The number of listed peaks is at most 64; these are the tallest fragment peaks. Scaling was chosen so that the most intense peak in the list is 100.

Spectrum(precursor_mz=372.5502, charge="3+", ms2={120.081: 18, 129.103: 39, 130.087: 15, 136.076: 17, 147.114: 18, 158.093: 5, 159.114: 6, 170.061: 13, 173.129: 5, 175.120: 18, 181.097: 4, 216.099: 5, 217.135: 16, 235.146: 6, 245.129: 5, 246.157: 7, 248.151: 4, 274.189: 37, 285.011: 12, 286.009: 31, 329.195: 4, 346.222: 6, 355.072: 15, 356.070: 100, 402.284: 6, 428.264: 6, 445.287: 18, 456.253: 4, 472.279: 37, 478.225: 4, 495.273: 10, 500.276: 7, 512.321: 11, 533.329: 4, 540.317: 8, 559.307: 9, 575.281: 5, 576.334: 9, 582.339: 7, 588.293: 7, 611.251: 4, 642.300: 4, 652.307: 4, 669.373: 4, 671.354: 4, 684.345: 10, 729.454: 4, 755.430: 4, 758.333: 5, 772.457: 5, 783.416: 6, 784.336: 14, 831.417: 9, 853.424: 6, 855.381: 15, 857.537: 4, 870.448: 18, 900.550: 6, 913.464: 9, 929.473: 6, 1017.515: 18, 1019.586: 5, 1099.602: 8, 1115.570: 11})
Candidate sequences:
#1 SQKPVMVK(+43.01)R: 0.40
Measured neutral mass: 1114.629 Da
Assigned peaks:
175.120,y1
346.222,y2
445.287,y3
576.334,y4
772.457,y6
900.550,y7
216.099,b2
540.317,b5
671.354,b6
158.093,y1-17
329.195,y2-17
428.264,y3-17
559.307,y4-17
755.430,y6-17
512.321,a5

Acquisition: The sample was obtained from Homo sapiens. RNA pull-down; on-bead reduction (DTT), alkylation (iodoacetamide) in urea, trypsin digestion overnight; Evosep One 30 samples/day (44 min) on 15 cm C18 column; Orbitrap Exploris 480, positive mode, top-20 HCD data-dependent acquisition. The protease used was trypsin. Spectra were acquired on Orbitrap Exploris 480. Peaks come from MaxQuant's processed lists, in which most multiply charged fragments are given as 1+.